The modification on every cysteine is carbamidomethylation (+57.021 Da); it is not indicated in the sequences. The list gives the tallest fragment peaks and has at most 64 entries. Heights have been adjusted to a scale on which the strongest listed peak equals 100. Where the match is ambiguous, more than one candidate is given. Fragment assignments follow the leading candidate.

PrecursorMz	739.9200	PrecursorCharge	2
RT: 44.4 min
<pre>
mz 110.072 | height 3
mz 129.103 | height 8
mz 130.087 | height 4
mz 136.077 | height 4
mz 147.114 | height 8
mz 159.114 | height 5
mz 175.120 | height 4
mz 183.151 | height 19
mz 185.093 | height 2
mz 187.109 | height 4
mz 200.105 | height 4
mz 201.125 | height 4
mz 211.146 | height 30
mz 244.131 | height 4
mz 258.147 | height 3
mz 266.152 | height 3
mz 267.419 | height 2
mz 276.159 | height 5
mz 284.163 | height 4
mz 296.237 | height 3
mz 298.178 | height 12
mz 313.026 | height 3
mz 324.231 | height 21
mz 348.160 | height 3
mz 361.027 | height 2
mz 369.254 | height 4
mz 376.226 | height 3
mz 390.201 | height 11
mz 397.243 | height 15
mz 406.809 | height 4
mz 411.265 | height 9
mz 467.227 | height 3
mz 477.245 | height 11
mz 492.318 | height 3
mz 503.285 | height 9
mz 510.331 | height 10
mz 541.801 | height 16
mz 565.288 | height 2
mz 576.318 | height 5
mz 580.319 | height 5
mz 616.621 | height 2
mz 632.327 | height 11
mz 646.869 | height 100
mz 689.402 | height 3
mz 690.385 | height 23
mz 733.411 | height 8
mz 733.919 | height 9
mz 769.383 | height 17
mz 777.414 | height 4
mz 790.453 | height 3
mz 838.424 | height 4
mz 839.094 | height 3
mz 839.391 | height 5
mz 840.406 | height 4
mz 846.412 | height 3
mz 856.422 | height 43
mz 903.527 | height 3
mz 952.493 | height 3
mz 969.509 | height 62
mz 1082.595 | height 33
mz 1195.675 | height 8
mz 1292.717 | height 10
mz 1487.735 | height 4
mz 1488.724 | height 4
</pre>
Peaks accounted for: 646.869: y11++, 969.509: y8, 856.422: y7, 1082.595: y9, 211.146: internal PL, 690.385: y12++, 324.231: internal PLI, 183.151: internal PL-CO, 769.383: y6, 541.801: y9++, 397.243: b4, 298.178: internal SPL, 632.327: y5, 390.201: y3, 1292.717: y11, 510.331: b5, 503.285: y4, 411.265: internal SPLI, 147.114: y1, 129.103: y1-H2O, 1195.675: y10, 159.114: a2, 839.391: y7-NH3, 276.159: y2, 284.163: b3, 187.109: b2, 130.087: y1-NH3, 201.125: internal IS, 369.254: a4, 467.227: internal ISHE, 110.072: immonium H, 266.152: b3-H2O, 258.147: y2-H2O, 492.318: b5-H2O, 185.093: internal SP
Peptide call: VSPLIISHEINQ[+0.9840]K
Probability: 99%
Could also be: none
PTMs: deamidation on Q12
Elemental formula: C66H111N17O21
Theoretical neutral mass: 1477.8140 Da
Matched intensity: 82%
Backbone bonds with an ion: 12 of 12
Observed mass: 1477.825 Da
Stretches of unproven order: none

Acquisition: Species sampled: Homo sapiens. Ions fragmented via HCD.